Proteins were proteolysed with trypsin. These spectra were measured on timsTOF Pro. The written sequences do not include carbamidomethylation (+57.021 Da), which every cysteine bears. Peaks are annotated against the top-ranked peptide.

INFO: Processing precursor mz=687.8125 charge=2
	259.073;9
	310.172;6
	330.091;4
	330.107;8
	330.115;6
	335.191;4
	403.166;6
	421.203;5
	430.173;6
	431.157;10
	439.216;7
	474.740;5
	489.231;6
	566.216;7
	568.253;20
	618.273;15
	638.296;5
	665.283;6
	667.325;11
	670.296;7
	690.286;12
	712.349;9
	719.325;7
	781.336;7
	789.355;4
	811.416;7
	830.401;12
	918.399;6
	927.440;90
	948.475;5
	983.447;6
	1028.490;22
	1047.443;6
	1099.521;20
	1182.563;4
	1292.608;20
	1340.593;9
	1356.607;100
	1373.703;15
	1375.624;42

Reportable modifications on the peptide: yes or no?
Yes. What should be reported: oxidation on M2.

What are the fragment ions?
310.17 [y2 +YK] | 439.22 [y3 +E] | 568.25 [y4 +E] | 667.33 [y5 +V] | 830.40 [y6 +Y] | 927.44 [y7 +P] | 1028.49 [y8 +T] | 1099.52 [y9 +A] | 421.20 [y3-18] | 1182.56 [y10-64] | 259.07 [b2-17] | 330.12 [b3-17] | 430.17 [b4-18] | 431.16 [b4-17] | 690.29 [b6-18] | 789.36 [b7-18] | 918.40 [b8-18] | 1047.44 [b9-18] | 489.23 [int PYVE] | 618.27 [int PYVEE] | 781.34 [int PYVEEY]

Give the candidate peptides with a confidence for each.
#1 QM(ox)ATPYVEEYK [99%]

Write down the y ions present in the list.
y2, y3, y4, y5, y6, y7, y8 and y9.